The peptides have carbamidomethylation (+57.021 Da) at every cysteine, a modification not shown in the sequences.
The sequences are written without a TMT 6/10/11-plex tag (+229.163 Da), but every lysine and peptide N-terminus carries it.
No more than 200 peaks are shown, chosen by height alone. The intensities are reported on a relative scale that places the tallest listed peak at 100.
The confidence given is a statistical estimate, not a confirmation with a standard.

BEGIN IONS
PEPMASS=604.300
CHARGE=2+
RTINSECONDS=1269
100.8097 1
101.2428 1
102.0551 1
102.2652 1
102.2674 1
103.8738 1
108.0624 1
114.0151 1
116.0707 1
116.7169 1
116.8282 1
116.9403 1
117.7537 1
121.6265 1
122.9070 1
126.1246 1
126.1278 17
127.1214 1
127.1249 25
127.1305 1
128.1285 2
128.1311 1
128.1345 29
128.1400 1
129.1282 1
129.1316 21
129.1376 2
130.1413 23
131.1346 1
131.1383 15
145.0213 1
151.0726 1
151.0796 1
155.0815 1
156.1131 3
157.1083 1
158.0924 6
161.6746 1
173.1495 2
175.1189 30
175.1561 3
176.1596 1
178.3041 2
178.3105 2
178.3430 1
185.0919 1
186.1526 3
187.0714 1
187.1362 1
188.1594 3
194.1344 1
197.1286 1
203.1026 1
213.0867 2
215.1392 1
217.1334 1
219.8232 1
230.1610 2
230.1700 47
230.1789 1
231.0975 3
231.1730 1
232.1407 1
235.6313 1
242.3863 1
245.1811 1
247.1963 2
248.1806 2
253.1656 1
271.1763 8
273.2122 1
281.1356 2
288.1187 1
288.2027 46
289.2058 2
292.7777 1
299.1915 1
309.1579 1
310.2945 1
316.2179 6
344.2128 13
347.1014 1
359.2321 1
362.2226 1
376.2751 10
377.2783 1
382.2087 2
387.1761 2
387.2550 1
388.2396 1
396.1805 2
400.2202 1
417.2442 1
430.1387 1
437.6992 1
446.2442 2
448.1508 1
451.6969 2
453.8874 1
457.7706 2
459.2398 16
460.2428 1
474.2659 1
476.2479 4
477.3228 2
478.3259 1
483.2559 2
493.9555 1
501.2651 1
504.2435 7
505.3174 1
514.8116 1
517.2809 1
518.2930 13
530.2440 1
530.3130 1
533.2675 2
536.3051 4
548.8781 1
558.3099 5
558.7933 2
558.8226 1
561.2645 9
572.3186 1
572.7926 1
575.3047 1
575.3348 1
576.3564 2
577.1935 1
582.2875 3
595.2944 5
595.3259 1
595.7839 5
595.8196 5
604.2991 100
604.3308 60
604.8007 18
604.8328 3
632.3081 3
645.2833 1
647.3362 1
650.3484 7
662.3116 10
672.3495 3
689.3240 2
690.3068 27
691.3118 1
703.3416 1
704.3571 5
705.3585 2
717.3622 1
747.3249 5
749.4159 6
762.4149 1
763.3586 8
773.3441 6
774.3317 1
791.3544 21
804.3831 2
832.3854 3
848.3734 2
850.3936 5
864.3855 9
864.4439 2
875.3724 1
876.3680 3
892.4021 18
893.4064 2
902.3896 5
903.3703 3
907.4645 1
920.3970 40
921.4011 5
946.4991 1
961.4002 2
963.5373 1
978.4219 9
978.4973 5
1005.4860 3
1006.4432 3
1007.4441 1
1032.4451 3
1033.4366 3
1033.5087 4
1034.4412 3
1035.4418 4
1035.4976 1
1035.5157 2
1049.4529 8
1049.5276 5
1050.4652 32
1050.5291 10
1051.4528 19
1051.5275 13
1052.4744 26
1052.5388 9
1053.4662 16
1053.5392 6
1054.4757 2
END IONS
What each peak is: 102.0551 E immonium, 126.1246 tag reporter, 126.1278 tag reporter, 127.1214 tag reporter, 127.1249 tag reporter, 127.1305 tag reporter, 128.1285 tag reporter, 128.1311 tag reporter, 128.1345 tag reporter, 128.1400 tag reporter, 129.1282 tag reporter, 129.1316 tag reporter, 129.1376 tag reporter, 130.1413 tag reporter, 131.1346 tag reporter, 131.1383 tag reporter, 157.1083 y1-H2O, 158.0924 y1-NH3, 175.1189 y1, 187.0714 internal GE, 203.1026 internal ET-CO, 213.0867 internal ET-H2O, 230.1700 intact tag, 231.0975 internal ET, 231.1730 intact tag M+1, 271.1763 y2-NH3, 288.1187 internal GET, 288.2027 y2, 289.2058 y2 M+1, 316.2179 a1, 344.2128 b1, 347.1014 internal CGE, 400.2202 y3-NH3, 417.2442 y3, 448.1508 internal CGET, 476.2479 a2, 501.2651 y4-NH3, 504.2435 b2, 518.2930 y4, 533.2675 a3, 561.2645 b3, 595.2944 parent-H2O²⁺, 595.7839 parent-NH3²⁺, 604.2991 parent²⁺, 604.8007 parent²⁺ M+1, 647.3362 y5, 662.3116 a4, 690.3068 b4, 691.3118 b4 M+1, 704.3571 y6, 705.3585 y6 M+1, 763.3586 a5, 773.3441 b5-H2O, 774.3317 b5-NH3, 791.3544 b5, 864.3855 y7, 892.4021 a6, 893.4064 a6 M+1, 902.3896 b6-H2O, 903.3703 b6-NH3, 920.3970 b6, 921.4011 b6 M+1
Possible identities:
* NCGETELR: confident, 99%
Modified residues: only the fixed ones | Monoisotopic mass: 1206.5866 Da | Explained intensity: 59% | Bond coverage: 7 of 7 | Protein's organism: Mus musculus | Neutral mass: 1206.585 Da | Termini: one end was not made by the enzyme | Residues whose order the peaks leave open: none

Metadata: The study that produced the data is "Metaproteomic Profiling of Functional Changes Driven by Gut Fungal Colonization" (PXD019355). Species sampled: Mus musculus. The sample was digested using trypsin. For these measurements the instrument was Orbitrap Fusion Lumos and fragmentation was done by HCD.